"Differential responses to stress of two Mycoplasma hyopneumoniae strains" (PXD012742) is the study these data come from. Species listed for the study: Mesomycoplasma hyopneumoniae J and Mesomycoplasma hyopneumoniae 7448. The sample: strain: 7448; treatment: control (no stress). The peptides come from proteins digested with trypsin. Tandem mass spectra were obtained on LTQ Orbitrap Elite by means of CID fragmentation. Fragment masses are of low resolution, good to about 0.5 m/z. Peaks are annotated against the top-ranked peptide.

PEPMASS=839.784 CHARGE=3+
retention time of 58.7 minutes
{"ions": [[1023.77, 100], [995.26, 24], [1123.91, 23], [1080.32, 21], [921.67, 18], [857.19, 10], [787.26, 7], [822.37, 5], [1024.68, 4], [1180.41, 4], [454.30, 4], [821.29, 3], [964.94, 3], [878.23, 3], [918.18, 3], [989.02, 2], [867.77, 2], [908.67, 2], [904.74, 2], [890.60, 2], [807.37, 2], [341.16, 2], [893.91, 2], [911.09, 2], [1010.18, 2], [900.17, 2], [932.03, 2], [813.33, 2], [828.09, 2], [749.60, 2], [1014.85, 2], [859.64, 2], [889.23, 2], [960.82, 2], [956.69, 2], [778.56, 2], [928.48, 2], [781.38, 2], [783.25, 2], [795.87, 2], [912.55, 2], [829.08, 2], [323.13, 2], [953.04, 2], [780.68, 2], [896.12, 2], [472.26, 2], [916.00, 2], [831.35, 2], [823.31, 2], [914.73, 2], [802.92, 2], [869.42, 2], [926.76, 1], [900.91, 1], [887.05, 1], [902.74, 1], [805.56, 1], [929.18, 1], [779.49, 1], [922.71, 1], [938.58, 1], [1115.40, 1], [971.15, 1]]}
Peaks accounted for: 1023.77: y18^2 | 995.26: y17^2 | 1123.91: y20^2 | 1080.32: y19^2 | 921.67: y16^2 | 857.19: y15^2 | 1180.41: y21^2 | 890.60: y8-NH3 | 341.16: b4-H2O | 749.60: y20^3
Sequence: SALSLGFEPYLIFDGYSGIIARK, 90%
PTMs: none
Formula: C119H181N27O33
Theoretical neutral mass: 2516.3315 Da
Matched intensity: 65%
Bond coverage: 7 of 22
Protein: ATP-dependent 6-phosphofructokinase (pfkA, Q4AAM2)
Neutral mass: 2516.330 Da